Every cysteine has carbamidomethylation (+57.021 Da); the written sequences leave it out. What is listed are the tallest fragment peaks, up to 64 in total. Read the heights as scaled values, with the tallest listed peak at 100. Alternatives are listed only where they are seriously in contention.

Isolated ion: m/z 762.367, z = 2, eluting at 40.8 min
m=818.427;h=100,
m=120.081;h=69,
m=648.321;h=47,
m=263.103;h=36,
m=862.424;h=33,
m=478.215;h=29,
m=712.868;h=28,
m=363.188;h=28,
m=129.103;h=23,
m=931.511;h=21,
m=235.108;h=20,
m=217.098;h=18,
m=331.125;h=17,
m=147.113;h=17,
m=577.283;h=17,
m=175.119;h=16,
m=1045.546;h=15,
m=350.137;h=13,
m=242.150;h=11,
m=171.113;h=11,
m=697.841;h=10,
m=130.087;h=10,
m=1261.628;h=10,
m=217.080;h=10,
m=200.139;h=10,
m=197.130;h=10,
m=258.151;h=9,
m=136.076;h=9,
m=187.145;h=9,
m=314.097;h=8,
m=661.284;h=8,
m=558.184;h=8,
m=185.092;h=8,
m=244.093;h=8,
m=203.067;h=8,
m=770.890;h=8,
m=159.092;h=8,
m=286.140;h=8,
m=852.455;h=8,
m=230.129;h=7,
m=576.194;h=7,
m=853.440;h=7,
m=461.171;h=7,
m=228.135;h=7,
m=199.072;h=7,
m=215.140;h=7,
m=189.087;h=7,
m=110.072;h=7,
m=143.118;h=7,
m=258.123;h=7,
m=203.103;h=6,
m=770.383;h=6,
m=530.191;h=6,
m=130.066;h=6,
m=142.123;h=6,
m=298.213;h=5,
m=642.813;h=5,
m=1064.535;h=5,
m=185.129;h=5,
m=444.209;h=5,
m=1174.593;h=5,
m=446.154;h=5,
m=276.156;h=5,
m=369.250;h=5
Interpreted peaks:
818.427,y8
120.081,Imm-F
648.321,y6
263.103,b2
478.215,y4
363.188,y3
129.103,y1-H2O
931.511,y9
235.108,a2
331.125,internal SEN
147.113,y1
577.283,y5
1045.546,y10
350.137,b3
242.150,internal GIA
171.113,internal IG
130.087,y1-NH3
1261.628,y12
217.080,internal SE
200.139,internal NI-CO
244.093,internal EN
203.067,internal DS
286.140,internal AVD
576.194,b5-NH3
461.171,b4-H2O
228.135,internal NI
199.072,internal SE-H2O
189.087,internal SE-CO
143.118,internal IG-CO
185.129,internal IA
444.209,internal SENI
1174.593,y11
446.154,internal DSEN
276.156,y2
Leading candidate: FDSENIGIAVDSEK 99%
Calculated monoisotopic mass: 1522.7151 Da
Bond coverage: 11 of 13
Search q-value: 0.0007
Protein: Dihydrolipoamide acetyltransferase component of pyruvate dehydrogenase complex (sucB, A0ABY6I6W8)
Location: 460-473
Peptide ends: one end was not made by the enzyme
Order taken from the database: F1-D2, G7-I8

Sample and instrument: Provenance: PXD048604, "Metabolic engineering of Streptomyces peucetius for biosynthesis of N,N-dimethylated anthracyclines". The sample material stems from Streptomyces peucetius subsp. caesius. Proteolysis was carried out with trypsin. Instrument used: Q Exactive HF. Fragmentation used: HCD.